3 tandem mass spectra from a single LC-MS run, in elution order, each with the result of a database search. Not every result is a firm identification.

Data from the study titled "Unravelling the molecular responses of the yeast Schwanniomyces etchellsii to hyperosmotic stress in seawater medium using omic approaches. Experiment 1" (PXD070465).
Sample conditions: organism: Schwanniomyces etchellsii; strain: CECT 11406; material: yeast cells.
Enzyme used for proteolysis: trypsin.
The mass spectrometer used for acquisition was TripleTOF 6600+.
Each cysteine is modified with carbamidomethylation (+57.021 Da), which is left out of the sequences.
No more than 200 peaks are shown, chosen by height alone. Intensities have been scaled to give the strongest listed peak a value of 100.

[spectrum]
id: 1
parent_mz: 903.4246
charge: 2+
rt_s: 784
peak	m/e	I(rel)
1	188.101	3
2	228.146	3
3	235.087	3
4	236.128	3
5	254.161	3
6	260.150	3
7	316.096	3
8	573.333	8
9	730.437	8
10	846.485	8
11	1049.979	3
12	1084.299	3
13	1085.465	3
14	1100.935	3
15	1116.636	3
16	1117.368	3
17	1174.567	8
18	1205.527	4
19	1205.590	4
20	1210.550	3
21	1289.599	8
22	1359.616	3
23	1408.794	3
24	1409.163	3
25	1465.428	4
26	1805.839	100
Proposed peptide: KLCDDALEQCPTVEK
Estimated confidence: 60%
Explained peaks:
- y5, 573.333
- y10, 1174.567
- y11, 1289.599
- p, 1805.839

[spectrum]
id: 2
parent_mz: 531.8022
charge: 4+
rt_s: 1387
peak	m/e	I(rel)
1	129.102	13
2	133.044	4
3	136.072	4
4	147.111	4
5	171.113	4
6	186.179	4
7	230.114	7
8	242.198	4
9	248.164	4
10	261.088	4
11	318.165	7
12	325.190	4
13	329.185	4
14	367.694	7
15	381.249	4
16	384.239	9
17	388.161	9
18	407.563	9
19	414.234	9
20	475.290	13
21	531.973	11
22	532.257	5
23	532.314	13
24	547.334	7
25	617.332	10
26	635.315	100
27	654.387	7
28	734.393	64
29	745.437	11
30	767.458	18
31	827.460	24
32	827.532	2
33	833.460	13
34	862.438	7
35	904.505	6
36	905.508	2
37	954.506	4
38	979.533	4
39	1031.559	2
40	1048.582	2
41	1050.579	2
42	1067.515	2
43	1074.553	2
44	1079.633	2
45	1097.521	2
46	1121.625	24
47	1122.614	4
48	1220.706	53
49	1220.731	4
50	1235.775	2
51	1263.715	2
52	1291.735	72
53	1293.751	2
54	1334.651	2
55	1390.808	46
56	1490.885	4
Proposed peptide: KLTAERPDPIVAVVCGAVTK
Estimated confidence: 90%
Explained peaks:
- y1-H2O, 129.102
- immonium C(cam), 133.044
- y1, 147.111
- internal VA, 171.113
- y2, 248.164
- y6++, 318.165
- internal GAVT, 329.185
- y7++, 367.694
- internal PIVA, 381.249
- y5, 475.290
- y6, 635.315
- y7, 734.393
- b14++, 745.437
- y8, 833.460
- y9, 904.505
- y9 isotope, 905.508
- b10, 1121.625
- b11, 1220.706
- b12, 1291.735
- b13, 1390.808

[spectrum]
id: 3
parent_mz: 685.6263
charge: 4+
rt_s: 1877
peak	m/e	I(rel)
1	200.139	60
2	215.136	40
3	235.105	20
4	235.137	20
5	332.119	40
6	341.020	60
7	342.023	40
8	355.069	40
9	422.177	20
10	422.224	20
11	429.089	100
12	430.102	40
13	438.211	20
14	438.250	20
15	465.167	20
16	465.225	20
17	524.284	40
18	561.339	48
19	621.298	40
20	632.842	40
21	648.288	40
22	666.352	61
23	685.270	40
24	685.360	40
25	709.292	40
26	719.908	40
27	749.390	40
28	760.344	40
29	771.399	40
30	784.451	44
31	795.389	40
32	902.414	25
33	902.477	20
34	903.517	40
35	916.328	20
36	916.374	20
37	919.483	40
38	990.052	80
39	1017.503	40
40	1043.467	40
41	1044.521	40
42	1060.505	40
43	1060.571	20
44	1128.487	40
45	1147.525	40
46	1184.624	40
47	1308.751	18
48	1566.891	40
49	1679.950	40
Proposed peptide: NLQEYLNGQIIENVLQNEKRPVK
Estimated confidence: 60%
Explained peaks:
- a2, 200.139
- b5, 648.288
- y17++, 990.052
- b9-NH3, 1043.467
- b9, 1060.505
- y13, 1566.891